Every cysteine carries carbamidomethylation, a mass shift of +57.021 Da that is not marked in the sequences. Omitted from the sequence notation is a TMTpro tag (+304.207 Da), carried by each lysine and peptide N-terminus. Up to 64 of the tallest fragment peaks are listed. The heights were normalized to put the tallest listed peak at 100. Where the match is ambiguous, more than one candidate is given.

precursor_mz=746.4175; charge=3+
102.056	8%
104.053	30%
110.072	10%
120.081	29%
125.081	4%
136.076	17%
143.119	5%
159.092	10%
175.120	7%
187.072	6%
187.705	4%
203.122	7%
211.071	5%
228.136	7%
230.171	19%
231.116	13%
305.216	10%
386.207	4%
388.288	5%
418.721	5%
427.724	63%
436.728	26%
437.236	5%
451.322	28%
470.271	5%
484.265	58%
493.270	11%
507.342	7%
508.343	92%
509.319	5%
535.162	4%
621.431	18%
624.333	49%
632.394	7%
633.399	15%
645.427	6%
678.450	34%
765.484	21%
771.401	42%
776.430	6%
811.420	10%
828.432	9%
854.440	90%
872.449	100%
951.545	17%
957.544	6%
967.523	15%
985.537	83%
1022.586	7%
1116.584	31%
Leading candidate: GFDFTLMVAGESGLGK
Confidence: fairly high, 90%
Molecular formula: C89[13C]14H163N19[15N]4O29S | Share of listed intensity explained: 69% | Bonds covered: 12 of 15 | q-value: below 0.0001 | Observed mass: 2236.231 Da | Order not shown by the fragments: G1-D3, G10-E11
Labelled peaks:
102.056 → immonium E
104.053 → immonium M
120.081 → immonium F
187.072 → internal GE
203.122 → internal MV-CO
228.136 → internal VAG
231.116 → internal MV
305.216 → whole tag
451.322 → y1
508.343 → y2
621.431 → y3
624.333 → b3
678.450 → y4
765.484 → y5
771.401 → b4
854.440 → b5-H2O
872.449 → b5
951.545 → y7
957.544 → a6
967.523 → b6-H2O
985.537 → b6
1022.586 → y8
1116.584 → b7

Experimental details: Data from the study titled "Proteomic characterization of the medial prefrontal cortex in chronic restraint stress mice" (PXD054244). Sample origin: Mus musculus. Experimental condition: material: medial prefrontal cortex. Proteolysis: trypsin. Note that the instrument was Orbitrap Fusion Lumos.